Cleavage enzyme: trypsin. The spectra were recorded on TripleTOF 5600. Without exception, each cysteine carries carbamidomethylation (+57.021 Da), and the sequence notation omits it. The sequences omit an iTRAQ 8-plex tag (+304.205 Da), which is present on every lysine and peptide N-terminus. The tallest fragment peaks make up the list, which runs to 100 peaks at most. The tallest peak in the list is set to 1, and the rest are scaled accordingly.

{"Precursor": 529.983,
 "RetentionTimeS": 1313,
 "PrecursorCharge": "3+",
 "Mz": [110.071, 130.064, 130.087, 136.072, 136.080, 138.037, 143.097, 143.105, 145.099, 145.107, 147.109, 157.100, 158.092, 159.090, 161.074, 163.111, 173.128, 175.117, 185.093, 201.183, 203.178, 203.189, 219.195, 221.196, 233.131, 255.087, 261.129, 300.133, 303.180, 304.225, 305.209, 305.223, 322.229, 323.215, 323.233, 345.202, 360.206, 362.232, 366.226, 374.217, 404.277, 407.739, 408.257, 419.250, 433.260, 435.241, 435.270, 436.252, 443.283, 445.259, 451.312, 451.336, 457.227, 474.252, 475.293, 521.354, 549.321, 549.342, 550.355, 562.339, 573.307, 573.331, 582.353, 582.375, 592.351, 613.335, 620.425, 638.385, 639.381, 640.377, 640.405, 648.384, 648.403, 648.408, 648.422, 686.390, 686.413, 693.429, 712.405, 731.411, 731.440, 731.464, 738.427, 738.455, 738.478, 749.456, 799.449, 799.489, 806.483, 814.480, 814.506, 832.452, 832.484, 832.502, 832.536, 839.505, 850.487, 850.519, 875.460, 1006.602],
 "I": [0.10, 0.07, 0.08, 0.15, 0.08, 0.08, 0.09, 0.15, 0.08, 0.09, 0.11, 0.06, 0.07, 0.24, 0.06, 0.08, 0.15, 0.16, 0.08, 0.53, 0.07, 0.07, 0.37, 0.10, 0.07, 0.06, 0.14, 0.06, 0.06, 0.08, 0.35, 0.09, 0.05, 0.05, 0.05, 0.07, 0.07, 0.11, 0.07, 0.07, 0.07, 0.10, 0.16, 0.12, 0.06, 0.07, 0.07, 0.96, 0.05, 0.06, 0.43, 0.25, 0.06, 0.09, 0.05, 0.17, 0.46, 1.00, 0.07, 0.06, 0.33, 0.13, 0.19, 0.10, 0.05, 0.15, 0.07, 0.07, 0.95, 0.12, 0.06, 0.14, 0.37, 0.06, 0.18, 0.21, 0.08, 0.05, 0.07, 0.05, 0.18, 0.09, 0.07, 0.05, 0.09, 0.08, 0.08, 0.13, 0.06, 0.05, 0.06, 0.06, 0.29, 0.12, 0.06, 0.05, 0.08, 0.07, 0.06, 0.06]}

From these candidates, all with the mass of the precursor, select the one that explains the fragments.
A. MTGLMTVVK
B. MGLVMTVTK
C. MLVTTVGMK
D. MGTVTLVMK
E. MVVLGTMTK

C; MLVTTVGMK. b and y ion matches: 2 for A, 2 for B, 11 for C, 4 for D and 2 for E.

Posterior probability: 99%
Fragment ions:
408.257,a1
436.252,b1
451.312,y1
549.342,b2
582.353,y2
639.381,y3
648.408,b3
731.440,b4-H2O
738.455,y4
749.456,b4
832.484,b5-H2O
839.505,y5
850.487,b5
1006.602,b7